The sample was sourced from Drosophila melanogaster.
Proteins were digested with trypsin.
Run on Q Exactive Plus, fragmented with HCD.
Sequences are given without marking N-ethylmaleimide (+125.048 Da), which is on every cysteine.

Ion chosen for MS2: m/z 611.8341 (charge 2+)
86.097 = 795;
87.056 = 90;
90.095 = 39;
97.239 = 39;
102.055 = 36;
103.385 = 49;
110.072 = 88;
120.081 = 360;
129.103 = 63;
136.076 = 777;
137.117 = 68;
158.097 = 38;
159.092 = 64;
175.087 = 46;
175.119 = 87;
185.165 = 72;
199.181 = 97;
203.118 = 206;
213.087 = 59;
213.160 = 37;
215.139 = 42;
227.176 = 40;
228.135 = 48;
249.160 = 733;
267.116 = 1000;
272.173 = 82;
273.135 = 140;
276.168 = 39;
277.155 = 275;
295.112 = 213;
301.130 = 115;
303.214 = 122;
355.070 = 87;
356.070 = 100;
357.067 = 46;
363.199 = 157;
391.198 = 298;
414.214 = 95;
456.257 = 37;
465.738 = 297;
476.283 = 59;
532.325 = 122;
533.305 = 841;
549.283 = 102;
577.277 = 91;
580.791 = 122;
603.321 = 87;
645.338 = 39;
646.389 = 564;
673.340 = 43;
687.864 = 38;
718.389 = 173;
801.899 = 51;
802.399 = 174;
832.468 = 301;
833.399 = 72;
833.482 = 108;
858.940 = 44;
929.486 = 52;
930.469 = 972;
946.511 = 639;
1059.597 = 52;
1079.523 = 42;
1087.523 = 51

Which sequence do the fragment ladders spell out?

The precursor has m/z 611.8341 and charge 2+, which gives a neutral mass of 1221.654 Da.

From a start of water plus a proton (19.018), the y ions read from the C-terminal end:
y1 175.119: +156.101 = R
y2 276.168: +101.049 = T
y3 363.199: +87.031 = S
y4 476.283: +113.084 = L/I
y5 533.305: +57.022 = G
y6 646.389: +113.084 = L/I
y7 832.468: +186.079 = W
y8 946.511: +114.043 = N
y9 1059.597: +113.086 = L/I
From the end of the y ladder to the whole peptide (MH+): 163.06 = Y

Take a proton (1.007) as the start and read the b series from the N-terminus:
b2 277.155: +276.148 = a gap (could be L/I + Y, in either order)
b3 391.198: +114.043 = N
b4 577.277: +186.079 = W

The peptide that matches is YLNWIGISTR, with a calculated mass of 1221.651 Da. The masses do not tell L from I, so that choice is not read from the ladders.

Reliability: firm
What each peak is: L/I immonium (86.097), N immonium (87.056), Y immonium (136.076), W immonium (159.092), y1 (175.119), internal-LN (228.135), a2 (249.160), internal-NW-CO (273.135), y2 (276.168), b2 (277.155), internal-NW (301.130), y3 (363.199), b3 (391.198), internal-LNW (414.214), y4 (476.283), y5 (533.305), a4 (549.283), b4 (577.277), precursor-NH3 2+ (603.321), y6 (646.389), b5-NH3 (673.340), y7 (832.468), b8-H2O (929.486), b8-NH3 (930.469), y8 (946.511), y9 (1059.597)